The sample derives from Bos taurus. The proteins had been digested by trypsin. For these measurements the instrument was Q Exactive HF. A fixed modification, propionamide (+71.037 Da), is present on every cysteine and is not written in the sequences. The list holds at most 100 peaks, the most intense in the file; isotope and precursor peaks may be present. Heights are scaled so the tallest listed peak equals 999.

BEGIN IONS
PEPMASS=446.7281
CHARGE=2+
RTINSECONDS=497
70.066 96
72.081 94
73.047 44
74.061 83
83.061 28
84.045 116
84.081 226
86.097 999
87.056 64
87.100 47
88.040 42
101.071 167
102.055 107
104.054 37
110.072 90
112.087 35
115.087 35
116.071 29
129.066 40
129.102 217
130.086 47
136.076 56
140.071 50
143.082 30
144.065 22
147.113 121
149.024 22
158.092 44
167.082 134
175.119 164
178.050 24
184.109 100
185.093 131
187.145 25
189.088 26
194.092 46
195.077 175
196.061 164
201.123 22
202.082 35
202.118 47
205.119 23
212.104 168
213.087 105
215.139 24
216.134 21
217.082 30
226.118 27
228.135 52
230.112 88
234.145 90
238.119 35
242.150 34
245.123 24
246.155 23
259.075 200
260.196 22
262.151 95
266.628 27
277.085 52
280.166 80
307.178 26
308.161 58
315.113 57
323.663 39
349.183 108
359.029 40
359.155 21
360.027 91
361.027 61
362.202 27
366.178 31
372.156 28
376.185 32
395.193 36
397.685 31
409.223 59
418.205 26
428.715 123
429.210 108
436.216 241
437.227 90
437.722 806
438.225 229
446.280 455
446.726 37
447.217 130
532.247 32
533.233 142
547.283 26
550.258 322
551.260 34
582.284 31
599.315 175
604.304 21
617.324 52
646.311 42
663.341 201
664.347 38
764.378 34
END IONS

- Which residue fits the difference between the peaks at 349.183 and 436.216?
  They sit 87.033 apart, and that matches serine (S) (residue mass 87.032).

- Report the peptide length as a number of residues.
  8 amino acid residues.

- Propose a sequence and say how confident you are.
  QTLNSSSR, almost certain, 99%

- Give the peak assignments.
  imm L/I: 86.097
parent-H2O^2+: 437.722
y5: 550.258
y4: 436.216
parent-H2O^2+ 13C: 438.225
y6: 663.341
b2-H2O: 212.104
a1: 101.071
y1: 175.119
y5-NH3: 533.233
imm Q-NH3: 84.045
y3: 349.183
b2-NH3: 213.087
y2: 262.151
b2: 230.112
imm T: 74.061
imm N: 87.056
internal LN: 228.135
imm L/I 13C: 87.100
a2: 202.118
y1-NH3: 158.092
y6-NH3: 646.311
y6-NH3^2+: 323.663
y6 13C: 664.347
parent^2+: 446.726
internal NS: 202.082
imm R-NH3: 112.087
y5 13C: 551.260
y5-H2O: 532.247
y5-H2O^2+: 266.628
y4-H2O: 418.205
internal TL-CO: 187.145
y2-NH3: 245.123
internal TL: 215.139

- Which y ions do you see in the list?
  y1, y2, y3, y4, y5 and y6.